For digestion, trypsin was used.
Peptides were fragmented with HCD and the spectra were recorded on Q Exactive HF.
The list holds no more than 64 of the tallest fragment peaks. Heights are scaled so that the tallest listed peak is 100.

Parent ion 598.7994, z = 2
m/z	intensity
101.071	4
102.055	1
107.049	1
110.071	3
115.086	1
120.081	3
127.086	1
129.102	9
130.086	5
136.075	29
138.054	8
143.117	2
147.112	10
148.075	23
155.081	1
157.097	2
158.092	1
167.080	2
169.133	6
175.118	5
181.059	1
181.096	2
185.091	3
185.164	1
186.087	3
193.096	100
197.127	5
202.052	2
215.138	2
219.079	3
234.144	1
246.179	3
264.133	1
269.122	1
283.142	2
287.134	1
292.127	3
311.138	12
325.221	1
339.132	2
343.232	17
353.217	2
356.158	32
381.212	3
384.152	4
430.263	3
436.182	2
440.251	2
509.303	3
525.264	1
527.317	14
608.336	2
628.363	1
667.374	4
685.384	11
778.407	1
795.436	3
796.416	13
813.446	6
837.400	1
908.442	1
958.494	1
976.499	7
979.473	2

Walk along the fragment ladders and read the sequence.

The neutral mass calculated from the precursor m/z 598.7994 and charge 2+ is 1195.584 Da.

y ladder from the C-terminus, baseline water + proton = 19.018:
y1 147.112: +128.094 = K
y2 246.179: +99.067 = V
y3 343.232: +97.053 = P
y4 430.263: +87.031 = S
y5 527.317: +97.054 = P
y6 628.363: +101.046 = T
y7 685.384: +57.021 = G
y8 813.446: +128.062 = Q
y9 976.499: +163.053 = Y
From: last y ion; to: whole peptide (MH+); difference: 220.09 = Y with the terminal +57.02

The assignment is [Carbamidomethyl]-YYQGTPSPVK, and calculation gives its mass as 1195.587 Da.

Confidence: probable
Fragment annotation: y1 at 147.11, y2 at 246.18, y3 at 343.23, y4 at 430.26, y5 at 527.32, y6 at 628.36, y7 at 685.38, y8 at 813.45, y9 at 976.50, b2 at 384.15, y1-H2O at 129.10, y1-NH3 at 130.09, y3-H2O at 325.22, y5-H2O at 509.30, y7-H2O at 667.37, y8-H2O at 795.44, y8-NH3 at 796.42, y9-H2O at 958.49, a1 at 193.10, a2 at 356.16, PS-CO internal at 157.10, QG-CO internal at 158.09, PS-H2O internal at 167.08, PV-CO internal at 169.13, PS internal at 185.09, QG internal at 186.09, PV internal at 197.13, YQ-CO internal at 264.13, QGT-H2O internal at 269.12, QGT internal at 287.13, YQ internal at 292.13, PSPV internal at 381.21, immonium Q at 101.07, immonium Y at 136.08